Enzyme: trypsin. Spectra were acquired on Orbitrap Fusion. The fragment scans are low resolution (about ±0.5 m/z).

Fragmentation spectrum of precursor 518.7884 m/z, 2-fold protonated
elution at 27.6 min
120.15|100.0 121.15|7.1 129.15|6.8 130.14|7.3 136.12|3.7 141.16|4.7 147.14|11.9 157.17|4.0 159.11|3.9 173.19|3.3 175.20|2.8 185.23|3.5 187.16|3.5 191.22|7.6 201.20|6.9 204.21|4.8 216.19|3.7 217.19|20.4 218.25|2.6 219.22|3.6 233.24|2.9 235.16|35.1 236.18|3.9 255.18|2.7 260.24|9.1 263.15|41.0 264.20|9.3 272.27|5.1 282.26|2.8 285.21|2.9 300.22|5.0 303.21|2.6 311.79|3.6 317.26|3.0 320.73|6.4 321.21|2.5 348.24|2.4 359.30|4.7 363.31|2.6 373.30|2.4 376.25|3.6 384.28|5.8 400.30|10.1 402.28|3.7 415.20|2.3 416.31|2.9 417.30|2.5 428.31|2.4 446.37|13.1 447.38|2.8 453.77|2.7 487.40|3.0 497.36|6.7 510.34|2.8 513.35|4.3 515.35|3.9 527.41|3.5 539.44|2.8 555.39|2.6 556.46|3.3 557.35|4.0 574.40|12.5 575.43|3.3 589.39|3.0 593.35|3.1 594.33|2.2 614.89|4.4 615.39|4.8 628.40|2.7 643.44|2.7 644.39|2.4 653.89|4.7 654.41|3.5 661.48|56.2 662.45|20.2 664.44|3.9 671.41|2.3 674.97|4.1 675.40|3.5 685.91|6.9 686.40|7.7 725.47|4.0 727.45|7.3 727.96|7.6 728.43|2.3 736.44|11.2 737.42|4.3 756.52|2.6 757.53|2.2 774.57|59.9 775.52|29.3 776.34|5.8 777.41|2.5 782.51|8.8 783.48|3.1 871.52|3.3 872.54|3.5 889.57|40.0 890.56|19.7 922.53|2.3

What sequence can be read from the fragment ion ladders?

The neutral mass calculated from the precursor m/z 518.7884 and charge 2+ is 1035.562 Da.

y ions read from the C-terminal end; the starting point is water plus a proton (19.018):
y1 147.14: +128.12 = K/Q
y2 260.24: +113.10 = L/I
y3 359.30: +99.06 = V
y4 446.37: +87.07 = S
y5 574.40: +128.03 = K/Q
y6 661.48: +87.08 = S
y7 774.57: +113.09 = L/I
y8 889.57: +115.00 = D
Step from the final y ion to the whole peptide (MH+): 147.00 = F

The b-ion series, read from the N-terminus, with a start of 1.007 (one proton):
b2 263.15: +262.14 = possibly D + F, or D + M(+15.99), or M + M, or V + Y (order not shown)
b3 376.25: +113.10 = L/I
b 890.56: +514.31 = an unread stretch
The gap from the last b ion to the whole peptide (MH+, less water) is 128.00, which corresponds to K/Q

The peptide that matches is FDLSQSVLK, with a calculated mass of 1035.560 Da. Note that the steps do not separate L from I or K from Q.

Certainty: confident, 99%
Interpreted peaks: 129.15 (y1-H2O) | 130.14 (y1-NH3) | 147.14 (y1) | 235.16 (a2) | 260.24 (y2) | 263.15 (b2) | 348.24 (a3) | 359.30 (y3) | 376.25 (b3) | 428.31 (y4-H2O) | 446.37 (y4) | 447.38 (y4 13C) | 557.35 (y5-NH3) | 574.40 (y5) | 575.43 (y5 13C) | 643.44 (y6-H2O) | 661.48 (y6) | 662.45 (y6 13C) | 756.52 (y7-H2O) | 774.57 (y7) | 775.52 (y7 13C) | 871.52 (y8-H2O) | 889.57 (y8) | 890.56 (b8)